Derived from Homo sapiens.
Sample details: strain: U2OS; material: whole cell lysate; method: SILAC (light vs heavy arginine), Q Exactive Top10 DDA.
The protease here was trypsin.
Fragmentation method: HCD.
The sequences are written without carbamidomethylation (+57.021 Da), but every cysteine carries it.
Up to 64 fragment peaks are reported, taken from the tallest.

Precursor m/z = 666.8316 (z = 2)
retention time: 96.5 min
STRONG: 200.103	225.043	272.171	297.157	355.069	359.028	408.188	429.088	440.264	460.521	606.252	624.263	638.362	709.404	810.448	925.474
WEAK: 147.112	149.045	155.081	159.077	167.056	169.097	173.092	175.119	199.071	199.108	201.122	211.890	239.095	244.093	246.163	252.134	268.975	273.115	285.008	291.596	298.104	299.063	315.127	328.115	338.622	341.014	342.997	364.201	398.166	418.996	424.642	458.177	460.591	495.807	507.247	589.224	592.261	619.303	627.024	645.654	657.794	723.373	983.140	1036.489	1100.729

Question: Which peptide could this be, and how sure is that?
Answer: [Gln->pyro-Glu]-QPAQDTAPTPAPR
Certainty: 99%

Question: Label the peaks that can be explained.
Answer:
175.12 y1
272.17 y2
440.26 y4
638.36 y6
709.40 y7
810.45 y8
925.47 y9
408.19 b4
624.26 b6
606.25 b6-H2O
252.13 a3
297.16 int. PAQ

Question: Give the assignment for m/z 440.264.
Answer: At m/z 440.264 the ion is y4, which denotes the last 4 residues (PAPR), charge 1+.

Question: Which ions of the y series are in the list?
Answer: y1, y2, y4, y6, y7, y8 and y9.

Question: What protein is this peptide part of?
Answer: EH domain-binding protein 1-like protein 1 (EHBP1L1, Q8N3D4), residues 293 to 305.